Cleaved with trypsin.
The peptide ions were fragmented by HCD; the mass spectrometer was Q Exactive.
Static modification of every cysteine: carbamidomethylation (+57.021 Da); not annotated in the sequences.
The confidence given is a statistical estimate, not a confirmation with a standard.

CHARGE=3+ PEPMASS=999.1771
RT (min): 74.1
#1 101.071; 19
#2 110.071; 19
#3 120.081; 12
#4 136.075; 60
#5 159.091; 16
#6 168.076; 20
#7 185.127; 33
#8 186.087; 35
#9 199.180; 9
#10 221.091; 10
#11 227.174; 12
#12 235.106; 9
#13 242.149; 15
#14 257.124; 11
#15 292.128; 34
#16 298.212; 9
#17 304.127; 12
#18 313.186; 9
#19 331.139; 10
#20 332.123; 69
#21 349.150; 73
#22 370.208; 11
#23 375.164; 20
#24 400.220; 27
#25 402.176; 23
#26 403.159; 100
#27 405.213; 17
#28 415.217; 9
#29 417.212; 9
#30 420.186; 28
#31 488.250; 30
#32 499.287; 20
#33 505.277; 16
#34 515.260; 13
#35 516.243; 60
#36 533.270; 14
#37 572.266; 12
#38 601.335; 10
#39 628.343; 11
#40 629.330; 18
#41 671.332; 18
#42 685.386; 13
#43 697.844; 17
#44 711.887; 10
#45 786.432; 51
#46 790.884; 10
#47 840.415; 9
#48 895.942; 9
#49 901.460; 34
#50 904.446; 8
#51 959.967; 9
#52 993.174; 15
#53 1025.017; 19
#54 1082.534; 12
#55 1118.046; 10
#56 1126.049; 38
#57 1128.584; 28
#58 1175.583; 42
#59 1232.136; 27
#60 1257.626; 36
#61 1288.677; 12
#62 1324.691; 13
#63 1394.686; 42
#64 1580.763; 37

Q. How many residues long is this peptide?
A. 26 amino acid residues.

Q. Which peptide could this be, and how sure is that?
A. QGYALLVSDLQQVWHEQVDTSVVSQR(+10) 0.99

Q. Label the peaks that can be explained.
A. 101.07 (a1); 110.07 (immonium H); 136.08 (immonium Y); 159.09 (immonium W); 168.08 (b2-H2O); 185.13 (y1); 186.09 (b2); 199.18 (int(LL-CO)); 221.09 (int(GY)); 227.17 (int(LL)); 235.11 (int(YA)); 242.15 (int(LQ)); 257.12 (int(QQ)); 292.13 (int(GYA)); 298.21 (int(ALL)); 313.19 (y2); 331.14 (b3-H2O); 332.12 (b3-NH3); 349.15 (b3); 370.21 (int(LQQ)); 400.22 (y3); 402.18 (b4-H2O); 403.16 (b4-NH3); 405.21 (int(GYAL)); 415.22 (int(LVSD)); 420.19 (b4); 499.29 (y4); 505.28 (a5); 515.26 (b5-H2O); 516.24 (b5-NH3); 533.27 (b5); 628.34 (b6-H2O); 685.39 (y6); 697.84 (y12(2+)); 786.43 (y7); 790.88 (y13(2+)); 840.42 (y14(2+)); 895.94 (y15-NH3(2+)); 901.46 (y8); 904.45 (y15(2+)); 959.97 (y16-NH3(2+)); 993.17 (p-H2O(3+)); 1025.02 (y17(2+)); 1082.53 (y18(2+)); 1126.05 (y19(2+)); 1128.58 (y10); 1175.58 (y20(2+)); 1232.14 (y21(2+)); 1257.63 (y11); 1288.68 (y22(2+)); 1394.69 (y12); 1580.76 (y13)